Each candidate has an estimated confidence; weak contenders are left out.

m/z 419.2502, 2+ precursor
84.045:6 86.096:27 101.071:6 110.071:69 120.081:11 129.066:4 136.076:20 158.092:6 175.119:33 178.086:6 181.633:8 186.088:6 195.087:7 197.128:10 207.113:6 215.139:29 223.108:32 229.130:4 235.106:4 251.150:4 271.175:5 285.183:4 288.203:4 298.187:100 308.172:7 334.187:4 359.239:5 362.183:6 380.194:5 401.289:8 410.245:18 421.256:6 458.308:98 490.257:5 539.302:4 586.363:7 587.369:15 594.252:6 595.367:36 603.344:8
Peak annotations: 175.119 (y1), 288.203 (y2), 401.289 (y3), 458.308 (y4), 595.367 (y5), 298.187 (y5++), 380.194 (b3), 158.092 (y1-NH3), 271.175 (y2-NH3), 362.183 (b3-H2O), 215.139 (a2), 410.245 (precursor-H2O++), 195.087 (internal-HG), 251.150 (internal-IH), 308.172 (internal-IHG), 421.256 (internal-IHGL), 84.045 (imm(E-H2O)), 86.096 (imm(L/I)), 110.071 (imm(H))
Leading candidate: EIHGLLR [95%]
Mods: none
Calculated mass: 836.4868 Da
Error: -1.2 ppm
Observed mass: 836.486 Da
Residues whose order the peaks leave open: E1-I2

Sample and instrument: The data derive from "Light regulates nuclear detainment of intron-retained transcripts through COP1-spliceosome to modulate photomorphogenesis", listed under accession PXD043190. Source organism: Arabidopsis thaliana. The study asks how light and the E3 ligase COP1 control intron retention and nuclear detainment of intron-retained transcripts through the spliceosome during Arabidopsis seedling photomorphogenesis. For this proteomics part, tagged dominant cop1-6 suppressor proteins (DCS1–DCS6) were immunoprecipitated from overexpression lines, and co-purified proteins were identified to define the DCS interactomes and their links to the spliceosome. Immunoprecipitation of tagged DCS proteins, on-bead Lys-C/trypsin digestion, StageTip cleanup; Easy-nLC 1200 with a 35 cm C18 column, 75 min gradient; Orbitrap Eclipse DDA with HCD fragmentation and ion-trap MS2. The sample was digested using trypsin. Peptide fragmentation: HCD.